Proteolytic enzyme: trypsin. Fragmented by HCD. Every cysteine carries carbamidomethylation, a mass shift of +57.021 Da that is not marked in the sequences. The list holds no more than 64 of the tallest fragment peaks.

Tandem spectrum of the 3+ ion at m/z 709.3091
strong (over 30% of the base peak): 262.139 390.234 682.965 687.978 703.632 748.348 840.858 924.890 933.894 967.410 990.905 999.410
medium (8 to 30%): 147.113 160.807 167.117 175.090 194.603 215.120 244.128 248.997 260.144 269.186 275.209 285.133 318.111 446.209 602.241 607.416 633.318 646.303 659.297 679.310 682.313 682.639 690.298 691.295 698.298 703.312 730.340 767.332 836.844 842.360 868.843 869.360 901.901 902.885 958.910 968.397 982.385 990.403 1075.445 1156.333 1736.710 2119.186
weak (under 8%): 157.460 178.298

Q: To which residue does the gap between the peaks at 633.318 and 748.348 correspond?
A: The gap amounts to 115.030; the matching residue is aspartate (D) at residue mass 115.027.

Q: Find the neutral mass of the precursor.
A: Neutral mass = 3 × (m/z − 1.00728) = 2124.905 Da.

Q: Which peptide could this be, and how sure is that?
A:
  KMADFHKEEM(ox)DDQDKDK 99%

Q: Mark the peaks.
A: 147.113 y1 | 244.128 y2-H2O | 260.144 b2 | 262.139 y2 | 285.133 internal FH | 318.111 internal MAD | 390.234 y3 | 446.209 b4 | 633.318 y5 | 687.978 parent-CH4SO³⁺ | 690.298 y11-NH3²⁺ | 703.312 parent-H2O³⁺ | 703.632 parent-NH3³⁺ | 730.340 b6 | 748.348 y6 | 767.332 y12²⁺ | 840.858 y13²⁺ | 868.843 b14²⁺ | 901.901 y15-CH4SO²⁺ | 924.890 y15-H2O²⁺ | 933.894 y15²⁺ | 967.410 y16-CH4SO²⁺ | 990.403 b16²⁺ | 990.905 y16-NH3²⁺ | 999.410 y16²⁺ | 1736.710 b14